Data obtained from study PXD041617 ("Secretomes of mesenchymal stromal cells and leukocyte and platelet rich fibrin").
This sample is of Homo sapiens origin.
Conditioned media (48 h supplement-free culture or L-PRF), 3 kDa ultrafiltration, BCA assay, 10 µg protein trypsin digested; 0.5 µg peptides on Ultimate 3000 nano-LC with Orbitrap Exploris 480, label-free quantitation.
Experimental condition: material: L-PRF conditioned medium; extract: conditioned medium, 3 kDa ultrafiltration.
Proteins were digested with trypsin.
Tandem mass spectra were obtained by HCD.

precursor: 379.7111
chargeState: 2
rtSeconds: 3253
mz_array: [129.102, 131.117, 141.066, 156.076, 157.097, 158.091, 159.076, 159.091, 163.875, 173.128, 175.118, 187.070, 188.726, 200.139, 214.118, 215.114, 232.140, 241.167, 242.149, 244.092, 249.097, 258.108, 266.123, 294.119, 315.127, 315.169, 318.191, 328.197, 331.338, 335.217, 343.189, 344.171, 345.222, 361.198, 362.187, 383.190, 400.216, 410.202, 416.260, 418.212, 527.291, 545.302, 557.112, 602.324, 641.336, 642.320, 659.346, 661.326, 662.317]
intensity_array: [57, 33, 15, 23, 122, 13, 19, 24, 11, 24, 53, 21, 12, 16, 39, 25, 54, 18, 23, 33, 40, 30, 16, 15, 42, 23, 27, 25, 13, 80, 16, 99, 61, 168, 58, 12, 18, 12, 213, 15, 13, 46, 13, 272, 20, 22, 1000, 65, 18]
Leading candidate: VGGEALGR (confident)
Molecular formula: C31H55N11O11
Monoisotopic mass: 757.4083 Da
Mass error: -0.8 ppm
Share of listed intensity explained: 71%
Bond coverage: 7 of 7
Precursor neutral mass: 757.408 Da
Residues the ladder does not order: none
Assigned peaks:
175.118,y1
232.140,y2
345.222,y3
416.260,y4
545.302,y5
602.324,y6
659.346,y7
157.097,b2
214.118,b3
158.091,y1-NH3
215.114,y2-NH3
328.197,y3-NH3
641.336,y7-H2O
642.320,y7-NH3
129.102,a2
159.076,int. GE-CO
187.070,int. GE
242.149,int. ALG
244.092,int. GGE
258.108,int. GEA
315.127,int. GGEA